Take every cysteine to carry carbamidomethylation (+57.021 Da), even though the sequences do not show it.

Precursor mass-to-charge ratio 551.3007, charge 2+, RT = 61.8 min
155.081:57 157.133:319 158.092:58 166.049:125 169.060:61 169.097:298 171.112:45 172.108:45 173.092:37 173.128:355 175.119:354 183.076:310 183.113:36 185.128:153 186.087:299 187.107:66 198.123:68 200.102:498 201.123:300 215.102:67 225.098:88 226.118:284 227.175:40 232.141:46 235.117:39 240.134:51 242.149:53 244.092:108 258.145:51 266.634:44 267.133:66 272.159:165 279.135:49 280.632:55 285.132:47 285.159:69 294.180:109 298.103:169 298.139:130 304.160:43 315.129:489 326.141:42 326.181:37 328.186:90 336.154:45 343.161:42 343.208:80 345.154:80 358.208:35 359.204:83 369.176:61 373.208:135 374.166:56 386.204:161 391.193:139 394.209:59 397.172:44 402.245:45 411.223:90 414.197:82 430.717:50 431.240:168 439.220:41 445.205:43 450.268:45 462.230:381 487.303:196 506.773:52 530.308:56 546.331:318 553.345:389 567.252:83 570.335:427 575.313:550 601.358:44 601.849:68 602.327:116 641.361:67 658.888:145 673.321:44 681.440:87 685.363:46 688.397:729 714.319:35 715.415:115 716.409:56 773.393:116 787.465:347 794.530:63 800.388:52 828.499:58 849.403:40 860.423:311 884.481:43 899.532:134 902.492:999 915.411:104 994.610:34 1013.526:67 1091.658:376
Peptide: AQDVLLASER, 99%
Formula: C46H80N14O17 | Backbone bonds with an ion: 8 of 9 | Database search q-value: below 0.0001 | From protein: Peptidase, M48 family (SPO2590, Q5LQA3) | Protein positions: 434-443 | Protein's organism: Ruegeria pomeroyi | Stretches of unproven order: A1-Q2
Peaks accounted for: 158.092 -> y1-NH3; 172.108 -> a2; 175.119 -> y1; 183.076 -> b2-NH3; 200.102 -> b2; 272.159 -> LAS internal; 298.103 -> b3-NH3; 304.160 -> y2; 315.129 -> b3; 328.186 -> DVL internal; 343.161 -> QDV internal; 374.166 -> y3-NH3; 386.204 -> a4; 391.193 -> y3; 397.172 -> b4-NH3; 414.197 -> b4; 445.205 -> y4-NH3; 462.230 -> y4; 506.773 -> y9-H2O++; 575.313 -> y5; 688.397 -> y6; 787.465 -> y7; 884.481 -> y8-H2O; 902.492 -> y8; 1013.526 -> y9-NH3
Likely also present: ALDDDPAGIGR (2+, m/z 550.27): 185.128 -> b2; 232.141 -> y2; 402.245 -> y4; 570.335 -> y6; 685.363 -> y7; 800.388 -> y8; 915.411 -> y9

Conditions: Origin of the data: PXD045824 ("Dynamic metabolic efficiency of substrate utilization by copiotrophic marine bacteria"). The study's record names Alteromonas macleodii and Ruegeria pomeroyi DSS-3. Sample conditions: strain: DSS-3; material: cells; medium: acetate. The digesting enzyme was trypsin. Tandem mass spectra were obtained on Orbitrap Fusion.